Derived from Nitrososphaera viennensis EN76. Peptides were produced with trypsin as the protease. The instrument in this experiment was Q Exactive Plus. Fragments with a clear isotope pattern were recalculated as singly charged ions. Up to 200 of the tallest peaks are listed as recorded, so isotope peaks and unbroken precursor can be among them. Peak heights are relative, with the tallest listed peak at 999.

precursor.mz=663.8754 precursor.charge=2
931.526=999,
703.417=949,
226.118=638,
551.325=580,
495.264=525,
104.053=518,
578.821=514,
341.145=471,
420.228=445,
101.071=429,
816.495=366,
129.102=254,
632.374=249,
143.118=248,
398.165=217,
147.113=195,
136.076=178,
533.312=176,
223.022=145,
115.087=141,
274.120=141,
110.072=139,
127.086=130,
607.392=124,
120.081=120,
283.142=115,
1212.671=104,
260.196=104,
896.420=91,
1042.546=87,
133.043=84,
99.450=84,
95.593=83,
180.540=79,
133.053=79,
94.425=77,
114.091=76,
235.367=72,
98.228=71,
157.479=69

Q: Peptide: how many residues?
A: It contains 12 residues.

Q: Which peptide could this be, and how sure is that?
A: IGPQDLAVLC[Carbamidomethyl]LK [99%]

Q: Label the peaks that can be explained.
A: 147.113 [y1]; 260.196 [y2]; 420.228 [y3]; 533.312 [y4]; 632.374 [y5]; 703.417 [y6]; 816.495 [y7]; 931.526 [y8]; 578.821 [y10++]; 129.102 [y1-H2O]; 1042.546 [y9-NH3]; 143.118 [a2]; 226.118 [int. PQ]; 274.120 [int. LC[Carbamidomethyl]]; 341.145 [int. PQD]; 398.165 [int. GPQD]; 101.071 [imm Q]; 133.043 [imm C(cam)]